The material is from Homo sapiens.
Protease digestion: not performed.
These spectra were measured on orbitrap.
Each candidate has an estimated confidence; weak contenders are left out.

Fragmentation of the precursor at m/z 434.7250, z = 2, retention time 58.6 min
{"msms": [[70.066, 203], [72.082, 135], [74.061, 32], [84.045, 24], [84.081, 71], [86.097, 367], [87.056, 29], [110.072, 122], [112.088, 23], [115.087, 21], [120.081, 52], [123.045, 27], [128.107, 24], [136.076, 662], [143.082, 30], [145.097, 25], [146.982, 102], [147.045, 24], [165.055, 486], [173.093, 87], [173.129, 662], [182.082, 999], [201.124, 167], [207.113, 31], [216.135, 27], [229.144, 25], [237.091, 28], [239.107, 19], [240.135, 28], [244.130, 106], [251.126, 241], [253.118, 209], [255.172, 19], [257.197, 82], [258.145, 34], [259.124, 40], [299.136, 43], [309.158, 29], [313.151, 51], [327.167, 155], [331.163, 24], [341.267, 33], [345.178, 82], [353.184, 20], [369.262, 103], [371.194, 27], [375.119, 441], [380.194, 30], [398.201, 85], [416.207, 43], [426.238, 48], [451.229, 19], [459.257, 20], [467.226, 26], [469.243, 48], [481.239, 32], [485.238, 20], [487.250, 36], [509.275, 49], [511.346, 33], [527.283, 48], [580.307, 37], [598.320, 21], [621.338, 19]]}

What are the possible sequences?
SISGVTAAY
P(correct): 98%

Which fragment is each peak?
{"182.082": "y1 +Y", "253.118": "y2 +A", "201.124": "b2 +SI", "345.178": "b4 +SG", "327.167": "b4-18", "426.238": "b5-18", "527.283": "b6-18", "598.320": "b7-18", "173.129": "a2", "115.087": "internal AA-28", "143.082": "internal AA", "145.097": "internal TA-28", "173.093": "internal TA", "240.135": "internal ISG-18", "244.130": "internal SGV", "258.145": "internal ISG", "72.082": "immonium V", "74.061": "immonium T", "86.097": "immonium L/I", "136.076": "immonium Y"}

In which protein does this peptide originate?
Ras GTPase-activating-like protein IQGAP1 (IQGAP1, P46940), residues 728 to 736.

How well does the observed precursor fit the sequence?
Against the calculated m/z of 434.7242, the error is +1.9 ppm.

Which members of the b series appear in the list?
b2 and b4.